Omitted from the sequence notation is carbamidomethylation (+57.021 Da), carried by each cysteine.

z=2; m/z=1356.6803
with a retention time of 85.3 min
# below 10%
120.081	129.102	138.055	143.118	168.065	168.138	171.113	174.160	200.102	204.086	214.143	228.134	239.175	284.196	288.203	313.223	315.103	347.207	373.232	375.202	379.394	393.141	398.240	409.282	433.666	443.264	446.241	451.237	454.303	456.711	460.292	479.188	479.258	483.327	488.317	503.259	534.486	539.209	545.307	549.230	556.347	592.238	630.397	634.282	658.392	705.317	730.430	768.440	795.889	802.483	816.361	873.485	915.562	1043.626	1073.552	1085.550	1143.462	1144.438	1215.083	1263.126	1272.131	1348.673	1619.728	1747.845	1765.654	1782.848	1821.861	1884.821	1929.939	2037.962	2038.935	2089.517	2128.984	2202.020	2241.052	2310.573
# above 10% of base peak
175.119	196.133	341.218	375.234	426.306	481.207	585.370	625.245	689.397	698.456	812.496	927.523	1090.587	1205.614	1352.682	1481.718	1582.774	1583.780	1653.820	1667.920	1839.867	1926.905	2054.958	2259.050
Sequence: GILGIGFQSGEATEFDYDNLPISLR (confidence 0.99)
Modifications: none; Molecular formula: C122H186N30O40; Theoretical neutral mass: 2711.3443 Da; Intensity explained: 64%; Backbone bonds with an ion: 23 of 24; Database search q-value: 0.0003; From protein: Secreted aspartic protease 5 (SAP5, P43094); Location: 198-222
Explained peaks:
175.119  y1
288.203  y2
375.234  y3
488.317  y4
585.370  y5
698.456  y6
812.496  y7
927.523  y8
1090.587  y9
1205.614  y10
1352.682  y11
1481.718  y12
1582.774  y13
1653.820  y14
1782.848  y15
1839.867  y16
1926.905  y17
2054.958  y18
2202.020  y19
2259.050  y20
1215.083  y22^2
171.113  b2
284.196  b3
341.218  b4
454.303  b5
658.392  b7
873.485  b9
1073.552  y9-17
1821.861  y16-18
2241.052  y20-18
768.440  b8-18
143.118  a2
313.223  a4
426.306  a5
630.397  a7
228.134  NL internal
375.202  GIGF internal
393.141  YDN internal
446.241  IGFQ internal
120.081  Imm-F
1583.780  y13 isotope

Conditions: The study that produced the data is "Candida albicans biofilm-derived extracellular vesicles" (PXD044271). Sampled organism(s): Candida albicans. Digestion enzyme: trypsin. Analysis was carried out on Q Exactive HF.